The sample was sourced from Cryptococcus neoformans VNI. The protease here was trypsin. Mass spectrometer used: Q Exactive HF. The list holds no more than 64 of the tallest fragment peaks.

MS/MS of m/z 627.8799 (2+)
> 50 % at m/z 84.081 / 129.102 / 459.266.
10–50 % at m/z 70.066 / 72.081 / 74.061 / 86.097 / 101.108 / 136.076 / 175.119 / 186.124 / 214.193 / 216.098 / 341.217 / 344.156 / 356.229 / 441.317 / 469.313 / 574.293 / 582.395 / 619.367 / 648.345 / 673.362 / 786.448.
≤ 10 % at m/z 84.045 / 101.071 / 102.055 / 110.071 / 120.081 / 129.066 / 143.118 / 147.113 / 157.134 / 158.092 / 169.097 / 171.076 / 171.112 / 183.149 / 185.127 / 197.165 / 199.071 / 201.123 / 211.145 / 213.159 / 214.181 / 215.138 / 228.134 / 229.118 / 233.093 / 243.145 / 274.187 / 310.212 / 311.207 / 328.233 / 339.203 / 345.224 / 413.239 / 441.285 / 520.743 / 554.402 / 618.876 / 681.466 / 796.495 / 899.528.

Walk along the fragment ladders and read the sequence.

The 2+ precursor at m/z 627.8799 corresponds to a neutral mass of 1253.745 Da.

Here is the y series, read from the C-terminus and starting from water plus a proton (19.018):
y1 175.119: +156.101 = R
y2 274.187: +99.068 = V
y3 345.224: +71.037 = A
y4 459.266: +114.042 = N
y5 574.293: +115.027 = D
y6 673.362: +99.069 = V
y7 786.448: +113.086 = L/I
y8 899.528: +113.080 = L/I
Beyond the last y ion, up to the whole peptide (MH+): 355.22 = an unread stretch

The b ions, taken from the N-terminus, build up from a proton (1.007):
b2 186.124: +185.117 = a gap that may be G + K (this step gives no order)
b3 243.145: +57.021 = G
b4 356.229: +113.084 = L/I
b5 469.313: +113.084 = L/I
b6 582.395: +113.082 = L/I
b7 681.466: +99.071 = V
b8 796.495: +115.029 = D

Result: <gap 185.117>GLLLVDNAVR, incomplete where a mass is shown. I and L are not distinguished.

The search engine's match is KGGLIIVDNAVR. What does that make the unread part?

The gap of 185.117 is KG, calculated 185.116.
The peptide's calculated mass is 1253.746 Da.

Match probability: 99%
Fragment matches: 72.081: imm. V | 84.081: imm. K-NH3 | 86.097: imm. L/I | 101.108: a(1)+ | 143.118: internal-GL-CO | 158.092: y(1)-NH3+ | 169.097: b(2)-NH3+ | 171.112: internal-GL | 175.119: y(1)+ | 186.124: b(2)+ | 213.159: internal-IV | 228.134: internal-GGL | 243.145: b(3)+ | 274.187: y(2)+ | 328.233: a(4)+ | 339.203: b(4)-NH3+ | 341.217: internal-GGLI | 345.224: y(3)+ | 356.229: b(4)+ | 441.317: a(5)+ | 459.266: y(4)+ | 469.313: b(5)+ | 554.402: a(6)+ | 574.293: y(5)+ | 582.395: b(6)+ | 618.876: precursor-H2O++ | 619.367: precursor-NH3++ | 673.362: y(6)+ | 681.466: b(7)+ | 786.448: y(7)+ | 796.495: b(8)+ | 899.528: y(8)+